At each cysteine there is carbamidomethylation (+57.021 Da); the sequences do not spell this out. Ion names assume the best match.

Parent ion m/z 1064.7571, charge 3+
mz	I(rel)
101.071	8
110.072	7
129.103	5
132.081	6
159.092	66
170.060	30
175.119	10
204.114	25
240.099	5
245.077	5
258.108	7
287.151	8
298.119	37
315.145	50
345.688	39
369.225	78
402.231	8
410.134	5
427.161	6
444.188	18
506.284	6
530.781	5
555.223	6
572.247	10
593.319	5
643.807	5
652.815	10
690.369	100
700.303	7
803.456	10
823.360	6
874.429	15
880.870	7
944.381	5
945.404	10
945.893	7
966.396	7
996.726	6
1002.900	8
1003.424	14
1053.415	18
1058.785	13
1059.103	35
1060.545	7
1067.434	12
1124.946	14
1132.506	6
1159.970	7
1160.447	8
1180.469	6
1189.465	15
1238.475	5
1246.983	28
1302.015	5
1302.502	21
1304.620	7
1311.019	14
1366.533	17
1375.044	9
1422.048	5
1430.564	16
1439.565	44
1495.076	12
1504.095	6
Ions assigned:
- 175.12: y1
- 369.23: y3
- 506.28: y4
- 593.32: y5
- 690.37: y6
- 345.69: y6²⁺
- 803.46: y7
- 402.23: y7²⁺
- 1060.55: y9
- 530.78: y9²⁺
- 1304.62: y11
- 652.82: y11²⁺
- 823.36: y14²⁺
- 880.87: y15²⁺
- 945.40: y16²⁺
- 1002.90: y17²⁺
- 1067.43: y18²⁺
- 1124.95: y19²⁺
- 1189.47: y20²⁺
- 1246.98: y21²⁺
- 1311.02: y22²⁺
- 1375.04: y23²⁺
- 1439.57: y24²⁺
- 315.15: b2
- 444.19: b3
- 572.25: b4
- 700.30: b5
- 944.38: b7
- 643.81: y11-H2O²⁺
- 1180.47: y20-H2O²⁺
- 1238.48: y21-NH3²⁺
- 1302.02: y22-H2O²⁺
- 1302.50: y22-NH3²⁺
- 1366.53: y23-NH3²⁺
- 1430.56: y24-H2O²⁺
- 1495.08: y25-NH3²⁺
- 298.12: b2-NH3
- 427.16: b3-NH3
- 555.22: b4-NH3
- 287.15: a2
- 240.10: internal QE-H2O
- 245.08: internal DE
- 258.11: internal QE
- 101.07: immonium Q
- 110.07: immonium H
- 159.09: immonium W
Potential peptides:
- WQEQQDEDEDEDEDD[-18.0106]EDEQIPSHPPR 30%
- WQEQQDEDEDEDED[-18.0106]DEDEQIPSHPPR 30%
- WQEQQDEDEDEDE[-18.0106]DDEDEQIPSHPPR 25%
Observed mass: 3191.249 Da

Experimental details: Sample conditions: material: tempeh; extract: SDS lysate, S-Trap tryptic peptides. The peptides result from digestion with trypsin. Precursors were fragmented using HCD; instrument: Orbitrap Exploris 480.